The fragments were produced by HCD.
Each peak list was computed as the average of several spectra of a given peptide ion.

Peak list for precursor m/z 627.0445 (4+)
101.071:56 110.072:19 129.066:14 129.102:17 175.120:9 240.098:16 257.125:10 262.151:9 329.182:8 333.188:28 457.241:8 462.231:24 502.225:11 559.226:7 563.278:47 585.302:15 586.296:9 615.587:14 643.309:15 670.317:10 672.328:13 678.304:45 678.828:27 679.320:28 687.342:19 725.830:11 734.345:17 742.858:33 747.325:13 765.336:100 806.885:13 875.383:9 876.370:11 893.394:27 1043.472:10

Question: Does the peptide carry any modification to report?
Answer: No, none to report.

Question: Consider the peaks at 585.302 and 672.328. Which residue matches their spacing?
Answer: The observed gap, 87.026, agrees with the residue mass of serine (S), 87.032.

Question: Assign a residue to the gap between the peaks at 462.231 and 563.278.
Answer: Difference 101.047, in line with threonine (T) (residue mass 101.048).

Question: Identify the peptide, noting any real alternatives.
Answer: KAEQQSQQDKNAQQQSDTEASR - 0.99

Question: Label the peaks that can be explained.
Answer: 175.120: y(1) | 262.151: y(2) | 333.188: y(3) | 462.231: y(4) | 563.278: y(5) | 678.304: y(6) | 765.336: y(7) | 893.394: y(8) | 329.182: b(3) | 457.241: b(4) | 585.302: b(5) | 672.328: b(6) | 1043.472: b(9) | 586.296: b(10)++ | 643.309: b(11)++ | 678.828: b(12)++ | 742.858: b(13)++ | 806.885: b(14)++ | 747.325: y(7)-H2O | 875.383: y(8)-H2O | 876.370: y(8)-NH3 | 502.225: y(9)-H2O++ | 670.317: b(12)-NH3++ | 734.345: b(13)-NH3++ | 257.125: int. QQ | 101.071: imm. Q | 679.320: b(12)++ M+1

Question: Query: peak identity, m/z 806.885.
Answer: The ion observed at m/z 806.885 is b(14)++. It represents the first 14 residues (KAEQQSQQDKNAQQ), charge 2+.

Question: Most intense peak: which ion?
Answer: What appears at m/z 765.336 is y(7), namely the last 7 residues (SDTEASR), charge 1+.

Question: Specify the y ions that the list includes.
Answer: y1, y2, y3, y4, y5, y6, y7 and y8.

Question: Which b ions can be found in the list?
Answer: b3, b4, b5, b6, b9, b10, b11, b12, b13 and b14.